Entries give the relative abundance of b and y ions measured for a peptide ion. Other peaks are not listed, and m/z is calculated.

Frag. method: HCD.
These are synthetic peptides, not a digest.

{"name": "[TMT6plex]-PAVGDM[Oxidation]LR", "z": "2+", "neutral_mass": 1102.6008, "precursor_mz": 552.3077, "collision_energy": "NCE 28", "msms": [[175.12, 57, "y1"], [288.20, 5, "y2"], [398.26, 17, "b2"], [435.24, 71, "y3"], [497.33, 21, "b3"], [554.35, 6, "b4"], [607.29, 12, "y5"], [669.38, 100, "b5"], [706.36, 6, "y6"], [816.41, 13, "b6"], [929.50, 17, "b7"]]}

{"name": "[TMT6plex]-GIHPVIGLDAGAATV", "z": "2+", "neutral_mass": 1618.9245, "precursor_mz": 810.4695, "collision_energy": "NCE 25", "msms": [[219.13, 7, "y2"], [290.17, 1, "y3"], [400.28, 2, "b2"], [452.28, 5, "b7++"], [489.27, 3, "y6"], [508.83, 8, "b8++"], [537.33, 19, "b3"], [566.34, 22, "b9++"], [601.86, 22, "b10++"], [604.29, 2, "y7"], [630.37, 51, "b11++"], [665.89, 100, "b12++"], [701.41, 100, "b13++"], [733.46, 11, "b5"], [751.93, 42, "b14++"], [774.40, 3, "y9"], [846.54, 11, "b6"], [887.48, 2, "y10"], [903.56, 3, "b7"], [1016.65, 6, "b8"], [1083.60, 4, "y12"], [1131.67, 7, "b9"], [1202.71, 5, "b10"], [1259.73, 1, "b11"], [1330.77, 4, "b12"], [1401.81, 4, "b13"]]}

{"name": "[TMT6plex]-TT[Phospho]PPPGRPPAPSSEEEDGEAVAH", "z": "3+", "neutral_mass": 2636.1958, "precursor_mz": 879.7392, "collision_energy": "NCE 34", "msms": [[156.08, 100, "y1"], [227.11, 66, "y2"], [326.18, 11, "y3"], [331.22, 9, "b1"], [397.22, 7, "y4"], [508.76, 3, "b7++"], [512.23, 48, "b2"], [583.28, 12, "y6"], [641.33, 7, "b10++"], [698.31, 2, "y7"], [733.37, 2, "b12++"], [776.89, 3, "b13++"], [841.41, 16, "b14++"], [905.93, 7, "b15++"], [966.44, 6, "y19++"], [970.45, 6, "b16++"], [1014.97, 8, "y20++"], [1016.51, 4, "b7"], [1027.97, 7, "b17++"], [1056.48, 7, "b18++"], [1063.49, 58, "y21++"], [1121.00, 7, "b19++"], [1156.52, 11, "b20++"], [1206.05, 5, "b21++"], [1241.57, 6, "b22++"]]}

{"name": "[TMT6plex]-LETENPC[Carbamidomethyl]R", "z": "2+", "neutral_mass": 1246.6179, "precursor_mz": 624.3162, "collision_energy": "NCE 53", "msms": [[175.12, 100, "y1"], [335.15, 9, "y2"], [343.25, 66, "b1"], [432.20, 31, "y3"], [472.30, 75, "b2"], [546.25, 15, "y4"], [573.34, 33, "b3"], [675.29, 2, "y5"], [702.39, 24, "b4"], [776.34, 4, "y6"], [816.43, 7, "b5"]]}

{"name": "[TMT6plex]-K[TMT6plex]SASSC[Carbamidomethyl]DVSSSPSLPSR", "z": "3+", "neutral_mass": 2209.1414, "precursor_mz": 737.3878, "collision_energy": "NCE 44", "msms": [[175.12, 28, "y1"], [262.15, 4, "y2"], [280.16, 7, "y5++"], [294.22, 6, "b1++"], [328.69, 2, "y6++"], [337.73, 11, "b2++"], [359.20, 28, "y3"], [373.25, 9, "b3++"], [416.77, 14, "b4++"], [460.28, 8, "b5++"], [472.29, 8, "y4"], [540.30, 6, "b6++"], [559.32, 8, "y5"], [587.43, 8, "b1"], [597.81, 100, "b7++"], [647.35, 8, "b8++"], [656.37, 23, "y6"], [674.46, 4, "b2"], [690.86, 7, "b9++"], [743.40, 10, "y7"], [745.50, 4, "b3"], [830.44, 11, "y8"], [832.53, 4, "b4"], [917.47, 21, "y9"], [919.56, 3, "b5"], [1016.54, 16, "y10"], [1018.52, 2, "b16++"], [1079.59, 1, "b6"], [1131.56, 3, "y11"], [1194.62, 12, "b7"], [1291.59, 2, "y12"], [1378.63, 2, "y13"], [1465.66, 2, "y14"]]}

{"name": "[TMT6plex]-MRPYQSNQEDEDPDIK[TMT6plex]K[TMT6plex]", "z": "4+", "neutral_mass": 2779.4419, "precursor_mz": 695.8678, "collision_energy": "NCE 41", "msms": [[259.16, 2, "b2++"], [361.21, 5, "b1"], [367.27, 5, "y2++"], [376.28, 35, "y1"], [423.81, 57, "y3++"], [453.25, 3, "b5++"], [481.33, 6, "y4++"], [496.76, 5, "b6++"], [517.31, 7, "b2"], [529.85, 100, "y5++"], [553.78, 12, "b7++"], [587.37, 6, "y6++"], [617.81, 12, "b8++"], [651.89, 3, "y7++"], [682.33, 10, "b9++"], [709.40, 4, "y8++"], [733.53, 5, "y2"], [739.85, 29, "b10++"], [773.92, 3, "y9++"], [777.43, 4, "b4"], [804.37, 6, "b11++"], [861.88, 26, "b12++"], [967.92, 6, "b14++"], [992.52, 4, "b6"], [1058.70, 4, "y5"], [1106.56, 7, "b7"], [1234.62, 10, "b8"], [1478.69, 4, "b10"], [1722.76, 4, "b12"]]}

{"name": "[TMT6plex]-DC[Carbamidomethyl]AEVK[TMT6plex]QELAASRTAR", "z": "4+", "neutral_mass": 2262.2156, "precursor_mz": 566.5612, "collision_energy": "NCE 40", "msms": [[175.12, 100, "y1"], [246.16, 18, "y2"], [295.67, 8, "y5++"], [345.20, 77, "b1"], [347.20, 17, "y3"], [423.25, 37, "y8++"], [505.23, 32, "b2"], [520.31, 27, "y12+++"], [551.80, 18, "y10++"], [576.26, 28, "b3"], [581.32, 78, "b6++"], [587.01, 17, "y14+++"], [639.68, 8, "b13+++"], [640.35, 62, "y15+++"], [645.35, 48, "b7++"], [673.36, 17, "b14+++"], [697.04, 38, "b15+++"], [705.31, 65, "b4"], [709.87, 60, "b8++"], [732.41, 8, "y7"], [766.41, 15, "b9++"], [801.93, 12, "b10++"], [804.38, 23, "b5"], [845.50, 10, "y8"]]}

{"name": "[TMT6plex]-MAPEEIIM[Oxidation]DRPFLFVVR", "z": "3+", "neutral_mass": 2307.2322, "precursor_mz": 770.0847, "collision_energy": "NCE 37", "msms": [[175.12, 100, "y1"], [274.19, 6, "y2"], [361.21, 39, "b1"], [373.26, 4, "y3"], [432.25, 51, "b2"], [439.27, 6, "y7++"], [517.32, 88, "y8++"], [520.32, 10, "y4"], [574.83, 8, "y9++"], [633.41, 8, "y5"], [658.34, 20, "b4"], [716.36, 6, "b10++"], [761.43, 6, "y12++"], [780.48, 6, "y6"], [787.39, 61, "b5"], [825.96, 2, "y13++"], [838.42, 6, "b12++"], [877.53, 75, "y7"], [894.96, 12, "b13++"], [900.47, 35, "b6"], [939.00, 6, "y15++"], [968.50, 14, "b14++"], [1013.55, 12, "b7"], [1018.03, 12, "b15++"], [1033.63, 8, "y8"], [1067.57, 6, "b16++"], [1275.62, 2, "b9"]]}

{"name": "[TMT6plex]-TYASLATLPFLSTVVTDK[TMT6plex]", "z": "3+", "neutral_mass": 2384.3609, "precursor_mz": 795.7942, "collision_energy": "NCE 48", "msms": [[331.22, 23, "b1"], [376.28, 85, "y1"], [491.30, 26, "y2"], [494.28, 29, "b2"], [565.32, 48, "b3"], [592.35, 39, "y3"], [652.35, 100, "b4"], [691.42, 43, "y4"], [765.43, 60, "b5"], [790.49, 11, "y5"], [836.47, 63, "b6"], [891.53, 7, "y6"], [937.52, 43, "b7"], [978.57, 6, "y7"], [1050.60, 7, "b8"]]}

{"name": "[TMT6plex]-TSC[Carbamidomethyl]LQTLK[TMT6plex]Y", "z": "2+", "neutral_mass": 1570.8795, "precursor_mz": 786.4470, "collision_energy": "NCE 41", "msms": [[331.22, 49, "b1"], [418.25, 31, "b2"], [539.34, 55, "y2"], [578.28, 100, "b3"], [652.42, 27, "y3"], [691.36, 51, "b4"], [695.91, 8, "b8++"], [753.47, 38, "y4"], [819.42, 88, "b5"], [881.53, 18, "y5"], [920.47, 61, "b6"], [994.61, 11, "y6"], [1033.55, 25, "b7"]]}